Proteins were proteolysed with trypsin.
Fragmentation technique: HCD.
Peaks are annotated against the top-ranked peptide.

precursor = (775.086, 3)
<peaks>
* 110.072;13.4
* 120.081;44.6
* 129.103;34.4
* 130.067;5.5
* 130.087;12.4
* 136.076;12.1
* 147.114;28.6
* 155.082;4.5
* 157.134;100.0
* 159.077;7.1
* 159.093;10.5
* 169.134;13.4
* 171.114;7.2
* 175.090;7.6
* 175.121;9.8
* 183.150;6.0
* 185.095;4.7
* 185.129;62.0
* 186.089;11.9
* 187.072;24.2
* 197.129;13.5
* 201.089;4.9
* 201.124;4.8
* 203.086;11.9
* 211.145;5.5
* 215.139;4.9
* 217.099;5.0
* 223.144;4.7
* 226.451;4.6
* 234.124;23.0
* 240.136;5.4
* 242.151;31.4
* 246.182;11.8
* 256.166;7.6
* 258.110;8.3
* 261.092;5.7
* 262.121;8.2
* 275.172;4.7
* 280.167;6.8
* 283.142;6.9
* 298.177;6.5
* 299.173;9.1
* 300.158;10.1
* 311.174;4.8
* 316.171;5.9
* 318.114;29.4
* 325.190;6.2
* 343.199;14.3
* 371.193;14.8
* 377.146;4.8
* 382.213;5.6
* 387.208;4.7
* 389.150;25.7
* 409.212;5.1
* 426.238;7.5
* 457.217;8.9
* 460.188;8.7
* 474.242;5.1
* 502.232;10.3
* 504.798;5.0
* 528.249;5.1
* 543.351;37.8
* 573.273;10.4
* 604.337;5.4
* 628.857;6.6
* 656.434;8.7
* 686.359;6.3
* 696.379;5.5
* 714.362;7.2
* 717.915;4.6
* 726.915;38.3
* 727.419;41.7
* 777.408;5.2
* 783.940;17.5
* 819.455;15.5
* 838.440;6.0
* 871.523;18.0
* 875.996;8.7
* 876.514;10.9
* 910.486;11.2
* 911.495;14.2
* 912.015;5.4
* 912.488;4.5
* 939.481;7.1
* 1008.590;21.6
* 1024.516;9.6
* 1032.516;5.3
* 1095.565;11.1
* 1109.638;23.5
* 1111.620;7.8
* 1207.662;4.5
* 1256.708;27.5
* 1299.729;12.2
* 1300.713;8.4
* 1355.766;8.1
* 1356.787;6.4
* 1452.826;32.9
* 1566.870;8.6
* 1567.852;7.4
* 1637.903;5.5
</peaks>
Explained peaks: [(110.072, "H immonium"), (120.081, "F immonium"), (129.103, "y_1-18"), (130.087, "y_1-17"), (147.114, "y_1"), (157.134, "a_2"), (159.077, "internal-GE-28"), (169.134, "internal-PV-28"), (171.114, "internal-LG"), (175.090, "internal-MA-28"), (183.150, "internal-LP-28"), (185.129, "b_2"), (186.089, "internal-AN"), (187.072, "internal-GE"), (197.129, "internal-PV"), (201.124, "internal-SL"), (203.086, "internal-MA"), (211.145, "internal-LP"), (215.139, "y_4-17(2+)"), (242.151, "b_3"), (246.182, "y_2"), (256.166, "internal-AIA"), (261.092, "internal-EM"), (280.167, "internal-LPS-18"), (283.142, "internal-ANP"), (298.177, "internal-LPS"), (299.173, "internal-IAN"), (300.158, "internal-LGE"), (311.174, "internal-NPV"), (316.171, "internal-MAI"), (318.114, "internal-GEM"), (343.199, "a_4"), (371.193, "b_4"), (382.213, "internal-ANPV"), (387.208, "internal-MAIA"), (389.150, "internal-GEMA"), (426.238, "internal-SQLP"), (474.242, "a_5"), (502.232, "b_5"), (504.798, "y_9(2+)"), (543.351, "y_5"), (573.273, "b_6"), (628.857, "y_11(2+)"), (656.434, "y_6"), (686.359, "b_7"), (717.915, "y_13-18(2+)"), (726.915, "y_13(2+)"), (727.419, "y_13(2+) 13C"), (783.940, "y_14(2+)"), (819.455, "y_15(2+)"), (871.523, "y_8"), (875.996, "y_16(2+)"), (939.481, "b_18(2+)"), (1008.590, "y_9"), (1109.638, "y_10"), (1256.708, "y_11"), (1355.766, "y_12"), (1452.826, "y_13"), (1566.870, "y_14"), (1637.903, "y_15")]
ID: ALGEMAIANPVFTHSQLPSLVK
Conf.: 99%
Also possible: none found
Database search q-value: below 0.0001